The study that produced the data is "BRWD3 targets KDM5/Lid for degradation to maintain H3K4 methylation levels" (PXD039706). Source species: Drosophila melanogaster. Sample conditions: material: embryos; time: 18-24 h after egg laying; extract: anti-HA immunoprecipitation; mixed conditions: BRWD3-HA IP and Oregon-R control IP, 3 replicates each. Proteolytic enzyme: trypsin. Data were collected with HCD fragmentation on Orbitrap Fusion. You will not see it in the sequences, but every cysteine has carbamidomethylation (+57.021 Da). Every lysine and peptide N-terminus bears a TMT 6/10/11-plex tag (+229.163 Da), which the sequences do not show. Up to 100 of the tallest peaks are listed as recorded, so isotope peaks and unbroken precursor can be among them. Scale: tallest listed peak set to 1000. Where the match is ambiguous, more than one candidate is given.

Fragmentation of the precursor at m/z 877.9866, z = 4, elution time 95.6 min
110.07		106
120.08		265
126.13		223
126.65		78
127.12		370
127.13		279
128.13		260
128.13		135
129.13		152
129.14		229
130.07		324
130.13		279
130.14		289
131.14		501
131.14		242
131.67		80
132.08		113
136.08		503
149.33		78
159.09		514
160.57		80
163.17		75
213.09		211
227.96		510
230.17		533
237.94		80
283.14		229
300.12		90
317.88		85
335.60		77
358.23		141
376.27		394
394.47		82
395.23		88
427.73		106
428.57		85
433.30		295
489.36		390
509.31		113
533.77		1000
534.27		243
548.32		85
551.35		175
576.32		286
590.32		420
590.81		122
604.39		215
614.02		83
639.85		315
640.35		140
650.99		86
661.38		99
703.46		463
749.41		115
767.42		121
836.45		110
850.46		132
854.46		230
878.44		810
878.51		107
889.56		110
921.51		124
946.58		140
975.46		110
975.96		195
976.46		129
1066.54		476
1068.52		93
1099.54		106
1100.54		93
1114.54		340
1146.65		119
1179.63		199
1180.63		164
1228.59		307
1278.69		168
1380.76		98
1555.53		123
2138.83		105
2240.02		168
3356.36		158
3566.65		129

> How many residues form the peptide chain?
30 amino acid residues.

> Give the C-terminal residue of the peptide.
K (lysine).

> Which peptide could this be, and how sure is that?
1. HALSESPDIVVATPANLLAYAEAGSVVDLK (almost certain, 99%)

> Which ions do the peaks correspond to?
110.07 (immonium H) | 126.13 (reporter ion) | 127.12 (reporter ion) | 127.13 (reporter ion) | 128.13 (reporter ion) | 128.13 (reporter ion) | 129.13 (reporter ion) | 129.14 (reporter ion) | 130.13 (reporter ion) | 130.14 (reporter ion) | 131.14 (reporter ion) | 131.14 (reporter ion) | 136.08 (immonium Y) | 213.09 (internal PD) | 230.17 (cleaved tag) | 283.14 (internal PAN) | 300.12 (internal SPD) | 376.27 (y(1)+) | 427.73 (b(6)++) | 489.36 (y(2)+) | 509.31 (y(8)++) | 533.77 (b(8)++) | 534.27 (b(8)++ iso1) | 551.35 (b(3)+) | 590.32 (b(9)++) | 590.81 (b(9)++ iso1) | 604.39 (y(3)+) | 639.85 (b(10)++) | 640.35 (b(10)++ iso1) | 703.46 (y(4)+) | 749.41 (b(5)-H2O+) | 767.42 (b(5)+) | 836.45 (b(6)-H2O+) | 850.46 (b(15)-H2O++) | 854.46 (b(6)+) | 889.56 (y(6)+) | 946.58 (y(7)+) | 1066.54 (b(8)+) | 1146.65 (y(9)+) | 1179.63 (b(9)+) | 1180.63 (b(9)+ iso1) | 1278.69 (b(10)+) | 1380.76 (y(11)+)

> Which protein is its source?
Probable ATP-dependent RNA helicase DDX56 (Ddx56, Q9VRI0), residues 130 to 159.

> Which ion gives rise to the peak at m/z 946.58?
The peak at m/z 946.58 comes from y(7)+, that is, the last 7 residues (GSVVDLK), charge 1+.